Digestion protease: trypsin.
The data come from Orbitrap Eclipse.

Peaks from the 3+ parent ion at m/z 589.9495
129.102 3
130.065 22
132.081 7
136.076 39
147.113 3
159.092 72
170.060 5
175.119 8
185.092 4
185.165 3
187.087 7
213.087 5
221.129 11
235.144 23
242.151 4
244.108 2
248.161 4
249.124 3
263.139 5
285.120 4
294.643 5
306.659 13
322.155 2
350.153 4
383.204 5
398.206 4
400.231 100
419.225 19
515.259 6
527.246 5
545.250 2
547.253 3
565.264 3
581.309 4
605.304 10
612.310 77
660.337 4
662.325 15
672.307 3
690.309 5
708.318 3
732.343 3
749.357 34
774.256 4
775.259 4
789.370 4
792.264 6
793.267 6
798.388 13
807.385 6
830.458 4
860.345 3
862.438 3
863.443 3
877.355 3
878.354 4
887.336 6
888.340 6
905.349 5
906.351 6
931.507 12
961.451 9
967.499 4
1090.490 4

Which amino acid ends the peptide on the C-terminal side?
Arginine (R)

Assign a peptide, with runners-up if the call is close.
YVSAGSIEYWPDPQR [0.99]

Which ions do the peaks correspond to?
y3 at 400.231; y5 at 612.310; Imm-W at 159.092; Imm-Y at 136.076; a2 at 235.144; y6 at 798.388; y5^2 at 306.659; y7 at 961.451; y1 at 175.119; y4 at 515.259; b8 at 807.385; b2 at 263.139; internal PD at 213.087; y3-NH3 at 383.204; y8 at 1090.490; b7-H2O at 660.337; internal PD-CO at 185.092; internal YW at 350.153; b6-H2O at 547.253; y4-H2O^2 at 249.124; b6 at 565.264; internal YW-CO at 322.155